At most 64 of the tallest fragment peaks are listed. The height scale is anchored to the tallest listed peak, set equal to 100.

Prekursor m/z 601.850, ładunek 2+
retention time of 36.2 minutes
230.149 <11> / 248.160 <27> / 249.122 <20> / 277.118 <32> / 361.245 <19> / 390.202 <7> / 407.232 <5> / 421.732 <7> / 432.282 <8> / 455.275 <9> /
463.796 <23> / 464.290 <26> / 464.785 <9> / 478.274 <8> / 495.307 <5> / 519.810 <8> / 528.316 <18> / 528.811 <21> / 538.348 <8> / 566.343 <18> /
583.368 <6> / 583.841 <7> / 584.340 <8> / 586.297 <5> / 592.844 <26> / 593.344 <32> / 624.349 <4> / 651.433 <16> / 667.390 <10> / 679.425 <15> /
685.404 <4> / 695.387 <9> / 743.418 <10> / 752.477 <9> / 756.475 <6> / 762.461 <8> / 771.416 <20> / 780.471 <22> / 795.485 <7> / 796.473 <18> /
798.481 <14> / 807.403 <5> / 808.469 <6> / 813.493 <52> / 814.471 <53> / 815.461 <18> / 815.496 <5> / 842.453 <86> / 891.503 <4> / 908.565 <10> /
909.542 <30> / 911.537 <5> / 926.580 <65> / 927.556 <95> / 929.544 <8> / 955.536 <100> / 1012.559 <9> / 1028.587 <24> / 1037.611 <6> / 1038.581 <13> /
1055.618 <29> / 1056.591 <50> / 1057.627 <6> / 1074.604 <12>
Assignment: FELGRPAALTK 99%
Monoisotopic mass: 1201.6819 Da
Matched intensity: 63%
Measured neutral mass: 1201.685 Da
Interpreted peaks: 248.160: y2, 361.245: y3, 432.282: y4, 756.475: y7, 813.493: y8, 926.580: y9, 463.796: y9^2, 1055.618: y10, 528.316: y10^2, 277.118: b2, 390.202: b3, 771.416: b7, 842.453: b8, 421.732: b8^2, 955.536: b9, 478.274: b9^2, 1056.591: b10, 230.149: y2-18, 795.485: y8-18, 796.473: y8-17, 908.565: y9-18, 909.542: y9-17, 455.275: y9-17^2, 1037.611: y10-18, 586.297: b5-17, 1038.581: b10-18, 249.122: a2, 743.418: a7, 1028.587: a10, 592.844: precursor-18^2, 593.344: precursor-18^2 isotope

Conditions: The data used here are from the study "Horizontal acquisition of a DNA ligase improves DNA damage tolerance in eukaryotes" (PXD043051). The sample analysed here came from Adineta vaga. The sample: material: whole animal soluble protein extract. The enzyme used for digestion was trypsin. MS instrument: timsTOF Pro.